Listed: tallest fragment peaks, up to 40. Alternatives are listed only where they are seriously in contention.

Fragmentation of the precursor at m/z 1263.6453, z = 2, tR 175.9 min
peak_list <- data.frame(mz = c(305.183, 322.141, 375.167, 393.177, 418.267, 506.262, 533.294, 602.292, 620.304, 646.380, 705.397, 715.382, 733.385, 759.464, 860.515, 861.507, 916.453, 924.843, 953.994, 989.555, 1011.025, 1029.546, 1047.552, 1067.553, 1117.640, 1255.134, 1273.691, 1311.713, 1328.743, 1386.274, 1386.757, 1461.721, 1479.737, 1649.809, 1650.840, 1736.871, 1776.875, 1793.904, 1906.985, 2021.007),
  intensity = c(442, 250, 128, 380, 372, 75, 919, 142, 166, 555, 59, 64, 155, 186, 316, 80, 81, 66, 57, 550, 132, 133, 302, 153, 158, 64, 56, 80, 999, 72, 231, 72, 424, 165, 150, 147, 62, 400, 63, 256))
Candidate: SAYALGGLGSGIC[Trioxidation]PNKETLIDLGTK (confidence 0.90)
Molecular formula: C108H180N28O39S; Matched intensity: 91%; Bonds covered: 16 of 24; Protein: Carbamoyl-phosphate synthase [ammonia], mitochondrial (Cps1, Q8C196); Species: Mus musculus; Neutral mass: 2525.276 Da; Residues whose order the peaks leave open: S1-Y3, S10-I12, P14-N15, G23-K25
What each peak is:
- y12, 1328.743
- y5, 533.294
- y6, 646.380
- y9, 989.555
- y3, 305.183
- y13, 1479.737
- y17, 1793.904
- b4, 393.177
- y4, 418.267
- y8, 860.515
- b12, 1047.552
- y20, 2021.007
- b3, 322.141
- y7, 759.464
- b7, 620.304
- y10, 1117.640
- b8, 733.385
- y21^2, 1067.553
- y16, 1736.871
- b7-H2O, 602.292
- b12-H2O, 1029.546
- y20^2, 1011.025
- b4-H2O, 375.167
- b11-H2O, 916.453
- y12-NH3, 1311.713
- b5, 506.262
- y13-H2O, 1461.721
- p-NH3^2, 1255.134
- b8-H2O, 715.382
- y18, 1906.985
- y17-NH3, 1776.875
- a8, 705.397
- y18^2, 953.994

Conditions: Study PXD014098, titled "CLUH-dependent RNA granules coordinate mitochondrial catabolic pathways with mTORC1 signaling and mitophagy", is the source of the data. The biological material was derived from Mus musculus. The sample: material: primary hepatocytes; genotype: liver-specific Cluh knockout. The digest was prepared with trypsin. Acquisition details: instrument Q Exactive, fragmentation HCD.